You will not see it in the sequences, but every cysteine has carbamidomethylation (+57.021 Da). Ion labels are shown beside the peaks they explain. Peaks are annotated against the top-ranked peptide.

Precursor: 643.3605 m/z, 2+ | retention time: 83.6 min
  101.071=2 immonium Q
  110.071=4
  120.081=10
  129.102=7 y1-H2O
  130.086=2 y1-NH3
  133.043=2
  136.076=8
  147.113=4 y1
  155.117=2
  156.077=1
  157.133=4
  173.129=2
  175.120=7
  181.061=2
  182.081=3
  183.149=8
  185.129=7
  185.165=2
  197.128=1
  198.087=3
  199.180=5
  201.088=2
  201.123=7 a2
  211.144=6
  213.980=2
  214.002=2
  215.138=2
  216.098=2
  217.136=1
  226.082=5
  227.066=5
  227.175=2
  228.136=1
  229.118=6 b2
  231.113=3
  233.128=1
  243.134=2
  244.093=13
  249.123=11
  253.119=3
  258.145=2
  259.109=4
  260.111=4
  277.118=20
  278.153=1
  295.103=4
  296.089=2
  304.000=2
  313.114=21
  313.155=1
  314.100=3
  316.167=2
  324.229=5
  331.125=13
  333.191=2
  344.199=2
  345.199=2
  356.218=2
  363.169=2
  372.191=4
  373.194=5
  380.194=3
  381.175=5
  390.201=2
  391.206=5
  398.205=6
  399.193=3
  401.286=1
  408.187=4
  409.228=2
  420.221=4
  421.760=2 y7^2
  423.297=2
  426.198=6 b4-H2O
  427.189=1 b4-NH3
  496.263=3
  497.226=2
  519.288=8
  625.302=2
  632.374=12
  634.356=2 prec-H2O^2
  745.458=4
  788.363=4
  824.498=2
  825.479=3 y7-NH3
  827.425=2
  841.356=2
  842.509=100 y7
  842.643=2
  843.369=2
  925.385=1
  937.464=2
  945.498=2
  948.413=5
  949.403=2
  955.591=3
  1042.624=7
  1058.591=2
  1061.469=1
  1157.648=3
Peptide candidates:
#1 DINTILQNNIK (0.65)
#2 something unlisted (0.35)

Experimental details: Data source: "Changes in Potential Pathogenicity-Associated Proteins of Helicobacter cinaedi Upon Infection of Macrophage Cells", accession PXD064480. Biological source: Helicobacter cinaedi CCUG 18818 = ATCC BAA-847. Experimental condition: strain: ATCC BAA-847. The digestion used trypsin. Instrument of acquisition: Q Exactive HF.